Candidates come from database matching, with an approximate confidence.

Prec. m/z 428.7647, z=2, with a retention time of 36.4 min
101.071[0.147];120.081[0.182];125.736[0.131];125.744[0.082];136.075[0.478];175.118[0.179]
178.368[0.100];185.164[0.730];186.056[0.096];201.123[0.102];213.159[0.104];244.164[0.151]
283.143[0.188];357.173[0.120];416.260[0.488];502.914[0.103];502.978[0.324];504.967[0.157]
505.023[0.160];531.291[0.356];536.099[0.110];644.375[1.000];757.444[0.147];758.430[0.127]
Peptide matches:
#1 VLLDQLR (confidence 95%)
Mods: none
Monoisotopic mass: 855.5178 Da
Bond coverage: 5 of 6
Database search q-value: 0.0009
Neutral mass: 855.515 Da
Peak annotations: immonium Q = 101.07, y1 = 175.12, a2 = 185.16, b2 = 213.16, int LDQ = 357.17, y3 = 416.26, y4 = 531.29, y5 = 644.38, y6 = 757.44

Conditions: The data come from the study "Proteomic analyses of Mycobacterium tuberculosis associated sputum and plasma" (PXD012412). Species listed for the study: Mycobacterium tuberculosis and Homo sapiens. Sample conditions: extract: FASP tryptic digest. Proteins were cut into peptides with trypsin. Fragmentation by HCD; spectra measured on Q Exactive.